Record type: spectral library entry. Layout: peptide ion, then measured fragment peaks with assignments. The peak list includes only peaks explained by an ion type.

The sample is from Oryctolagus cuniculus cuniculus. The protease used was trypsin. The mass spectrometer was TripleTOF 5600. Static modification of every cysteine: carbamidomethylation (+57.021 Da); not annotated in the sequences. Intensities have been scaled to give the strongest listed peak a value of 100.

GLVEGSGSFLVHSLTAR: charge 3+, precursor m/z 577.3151
peak 102.055 12 [immonium E]
peak 110.071 35 [immonium H]
peak 120.081 40 [immonium F]
peak 143.117 45 [a2]
peak 171.113 25 [b2]
peak 175.118 22 [y1]
peak 225.097 13 [internal-HS]
peak 229.120 13 [internal-VE]
peak 233.163 13 [internal-FL-CO]
peak 235.105 16 [internal-SF]
peak 237.136 11 [internal-VH]
peak 246.155 10 [y2]
peak 261.159 7 [internal-FL]
peak 270.181 8 [b3]
peak 274.118 14 [internal-GSF-H2O]
peak 292.128 8 [internal-GSF]
peak 302.171 13 [internal-SLT]
peak 330.172 22 [y3-NH3]
peak 342.692 11 [y6++]
peak 460.290 14 [y4]
peak 530.294 7 [y5-NH3]
peak 547.319 56 [y5]
peak 666.358 18 [y13++]
peak 684.381 100 [y6]
peak 783.447 81 [y7]
peak 879.510 7 [y8-NH3]
peak 896.534 52 [y8]
peak 1043.593 23 [y9]
peak 1130.631 9 [y10]
peak 1187.657 8 [y11]
Confidence: 0.99